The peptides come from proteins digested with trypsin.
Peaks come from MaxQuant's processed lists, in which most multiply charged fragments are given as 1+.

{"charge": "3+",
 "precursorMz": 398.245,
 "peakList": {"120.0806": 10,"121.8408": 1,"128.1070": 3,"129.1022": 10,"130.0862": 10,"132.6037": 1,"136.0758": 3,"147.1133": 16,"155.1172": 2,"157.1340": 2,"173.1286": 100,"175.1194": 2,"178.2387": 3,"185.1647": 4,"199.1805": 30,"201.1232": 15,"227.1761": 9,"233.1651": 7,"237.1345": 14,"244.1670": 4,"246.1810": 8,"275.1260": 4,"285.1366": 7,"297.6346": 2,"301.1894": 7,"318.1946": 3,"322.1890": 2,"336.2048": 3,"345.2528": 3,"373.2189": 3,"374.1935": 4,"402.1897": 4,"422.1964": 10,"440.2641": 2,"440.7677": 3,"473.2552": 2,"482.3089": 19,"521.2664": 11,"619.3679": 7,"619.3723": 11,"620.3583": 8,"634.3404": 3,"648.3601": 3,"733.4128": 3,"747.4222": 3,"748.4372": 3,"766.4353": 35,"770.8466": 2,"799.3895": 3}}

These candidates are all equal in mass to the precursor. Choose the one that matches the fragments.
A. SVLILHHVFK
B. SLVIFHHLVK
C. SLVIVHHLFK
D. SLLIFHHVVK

Answer: D (SLLIFHHVVK).

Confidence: 99%
Fragment assignments: 120.0806 -> F immonium | 129.1022 -> y1-H2O | 130.0862 -> y1-NH3 | 147.1133 -> y1 | 173.1286 -> y3++ | 199.1805 -> internal LL-CO | 201.1232 -> b2 | 227.1761 -> internal LL | 237.1345 -> internal HV | 246.1810 -> y2 | 275.1260 -> internal HH | 285.1366 -> internal FH | 336.2048 -> internal HVV | 345.2528 -> y3 | 374.1935 -> internal HHV | 422.1964 -> internal FHH | 440.2641 -> y7++ | 440.7677 -> y7++ isotope | 482.3089 -> y4 | 521.2664 -> internal FHHV | 619.3679 -> y5 | 766.4353 -> y6